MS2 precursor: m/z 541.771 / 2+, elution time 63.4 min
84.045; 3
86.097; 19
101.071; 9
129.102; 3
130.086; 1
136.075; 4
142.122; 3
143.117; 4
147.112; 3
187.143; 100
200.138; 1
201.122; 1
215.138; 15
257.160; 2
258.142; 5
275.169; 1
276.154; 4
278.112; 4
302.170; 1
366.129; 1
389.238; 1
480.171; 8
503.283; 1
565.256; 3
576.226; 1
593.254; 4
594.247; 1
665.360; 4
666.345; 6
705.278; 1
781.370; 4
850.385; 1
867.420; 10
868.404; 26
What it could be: {"TIRSMESMK": 0.60, "TISRMESMK": 0.05}
The order of two neighbouring residues is in doubt.
Measured neutral mass: 1081.527 Da
Ion assignments (best match):
m/z 187.143: a2
m/z 868.404: y7
m/z 86.097: Imm-L/I
m/z 215.138: b2
m/z 129.102: y1-H2O
m/z 147.112: y1
m/z 84.045: Imm-E-H2O
m/z 130.086: y1-NH3
m/z 850.385: y7-H2O

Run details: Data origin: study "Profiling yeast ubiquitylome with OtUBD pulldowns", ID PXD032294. Sample species: Saccharomyces cerevisiae. Conditions of this sample: material: whole cell lysate, affinity pulldown eluate; medium: YPD; time: mid-exponential phase. Proteolytic enzyme: trypsin. Instrument | Q Exactive.